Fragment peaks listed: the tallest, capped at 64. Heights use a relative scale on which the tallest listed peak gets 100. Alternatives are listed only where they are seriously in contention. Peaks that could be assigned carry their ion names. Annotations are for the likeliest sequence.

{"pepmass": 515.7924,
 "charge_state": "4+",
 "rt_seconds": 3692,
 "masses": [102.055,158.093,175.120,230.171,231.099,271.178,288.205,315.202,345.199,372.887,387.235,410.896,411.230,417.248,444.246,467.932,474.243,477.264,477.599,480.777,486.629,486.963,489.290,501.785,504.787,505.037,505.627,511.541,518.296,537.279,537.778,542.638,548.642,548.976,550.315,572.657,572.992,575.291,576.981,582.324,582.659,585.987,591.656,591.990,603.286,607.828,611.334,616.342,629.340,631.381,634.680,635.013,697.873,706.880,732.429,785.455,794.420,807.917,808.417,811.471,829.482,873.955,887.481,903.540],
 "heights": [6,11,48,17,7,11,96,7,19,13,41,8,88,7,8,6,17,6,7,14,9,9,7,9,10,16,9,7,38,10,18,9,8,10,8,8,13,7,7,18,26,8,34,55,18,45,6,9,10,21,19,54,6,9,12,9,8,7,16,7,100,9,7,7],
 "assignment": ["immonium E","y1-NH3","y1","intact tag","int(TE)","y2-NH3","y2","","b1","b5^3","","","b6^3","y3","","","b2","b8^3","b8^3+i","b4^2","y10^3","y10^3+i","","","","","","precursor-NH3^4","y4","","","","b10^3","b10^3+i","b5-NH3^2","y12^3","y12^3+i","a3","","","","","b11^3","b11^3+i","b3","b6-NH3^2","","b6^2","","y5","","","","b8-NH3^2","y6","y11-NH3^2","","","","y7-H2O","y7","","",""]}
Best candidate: [TMT6plex]-DEEK[TMT6plex]RDPTITEIR (99%)
Elemental formula: C82[13C]8H152N22[15N]2O30 | Calculated mass: 2059.1315 Da | Mass error: +4.3 ppm | Share of listed intensity explained: 69% | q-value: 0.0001 | From protein: Phosphoribosylformylglycinamidine synthase (Dhaf_1471, B8FNZ8) | Residues: 207-219 | Measured neutral mass: 2059.140 Da

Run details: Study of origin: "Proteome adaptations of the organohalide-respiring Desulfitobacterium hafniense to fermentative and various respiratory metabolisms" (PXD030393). Species: Desulfitobacterium hafniense DCB-2. Sample details: strain: DCB-2; material: cells; extract: OFF-Gel peptide fraction; fraction: 01. Enzyme: trypsin. Acquired on Orbitrap Fusion Lumos with HCD.